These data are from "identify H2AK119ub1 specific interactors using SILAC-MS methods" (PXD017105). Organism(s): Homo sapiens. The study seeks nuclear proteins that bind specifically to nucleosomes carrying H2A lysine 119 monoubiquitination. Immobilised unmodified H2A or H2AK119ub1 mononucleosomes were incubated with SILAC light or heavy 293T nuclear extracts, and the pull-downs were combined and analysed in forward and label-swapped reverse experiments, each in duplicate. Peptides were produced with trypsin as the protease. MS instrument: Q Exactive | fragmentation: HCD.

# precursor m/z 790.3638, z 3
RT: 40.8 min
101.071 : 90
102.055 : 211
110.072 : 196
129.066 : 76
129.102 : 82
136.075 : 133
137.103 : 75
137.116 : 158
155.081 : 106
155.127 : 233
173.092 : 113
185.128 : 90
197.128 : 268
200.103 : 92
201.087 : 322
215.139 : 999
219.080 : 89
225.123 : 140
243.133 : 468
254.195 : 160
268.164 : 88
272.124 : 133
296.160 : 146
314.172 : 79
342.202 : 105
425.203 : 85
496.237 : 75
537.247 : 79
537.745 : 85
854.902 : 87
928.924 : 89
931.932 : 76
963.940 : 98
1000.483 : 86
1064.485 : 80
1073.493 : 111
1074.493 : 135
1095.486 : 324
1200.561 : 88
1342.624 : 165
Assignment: ELAEAM[Oxidation]AAQHTAESEC[Carbamidomethyl]EQLVK[Label:13C(6)15N(2)] (fairly high, 90%)
Modifications: oxidation on M6, carbamidomethylation on C16 and a heavy SILAC label on K21
Share of listed intensity explained: 69%
Cleavages seen: 8 of 20
Organism: Homo sapiens
Order taken from the database: E1-L2, A5-M6, A7-T11, A12-E13, S14-L19
Fragment assignments:
101.07	imm Q
102.06	a1
110.07	imm H
137.12	y1-H2O
155.08	int(TA-H2O)
155.13	y1
173.09	int(TA)
185.13	int(LA)
200.10	int(AQ)
201.09	int(AE)
215.14	a2
219.08	int(AM[Oxidation])
225.12	b2-H2O
243.13	b2
254.20	y2
272.12	int(AEA)
296.16	b3-H2O
314.17	b3
425.20	b4-H2O
496.24	b5-H2O
854.90	y15++
963.94	y17++
1000.48	y8
1200.56	y10